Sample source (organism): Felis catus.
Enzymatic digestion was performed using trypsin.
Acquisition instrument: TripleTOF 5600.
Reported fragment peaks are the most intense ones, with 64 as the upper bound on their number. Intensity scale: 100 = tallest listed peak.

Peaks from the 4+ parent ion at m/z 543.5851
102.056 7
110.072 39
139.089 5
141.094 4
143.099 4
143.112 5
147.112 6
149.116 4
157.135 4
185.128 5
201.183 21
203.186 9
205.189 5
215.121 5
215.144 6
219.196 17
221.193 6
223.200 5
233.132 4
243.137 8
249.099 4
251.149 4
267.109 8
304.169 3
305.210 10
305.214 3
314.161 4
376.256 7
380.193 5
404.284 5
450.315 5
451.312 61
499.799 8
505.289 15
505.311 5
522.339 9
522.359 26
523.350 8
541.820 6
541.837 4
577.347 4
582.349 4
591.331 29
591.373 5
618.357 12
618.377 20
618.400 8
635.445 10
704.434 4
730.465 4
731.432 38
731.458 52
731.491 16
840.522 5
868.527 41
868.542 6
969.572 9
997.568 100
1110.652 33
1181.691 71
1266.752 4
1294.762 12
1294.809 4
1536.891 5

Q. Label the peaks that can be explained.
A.
ion	m/z
y1	451.31
y2	522.36
y3	635.45
b1	376.26
b2	505.29
b3	618.38
b4	731.46
b5	868.53
b6	997.57
b7	1110.65
b8	1181.69
b9	1294.76
b10²⁺	704.43
b11	1536.89
y7-H2O²⁺	522.34
b8-H2O²⁺	582.35
a6	969.57
internal IA-CO	157.14
internal IA	185.13
internal EI	243.14
internal HE-H2O	249.10
internal HE	267.11
internal LHE	380.19
immonium E	102.06
immonium H	110.07
tag ion	305.21

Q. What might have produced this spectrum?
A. (itraq8)-AEILHEIAILELAK(itraq8) [0.99]

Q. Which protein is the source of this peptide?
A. Protein kinase domain-containing protein (STK17B, A0ABI7YGI5), residues 75 to 88.

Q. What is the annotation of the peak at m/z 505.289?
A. m/z 505.289 is labelled b2, which refers to the first 2 residues (AE), charge 1+.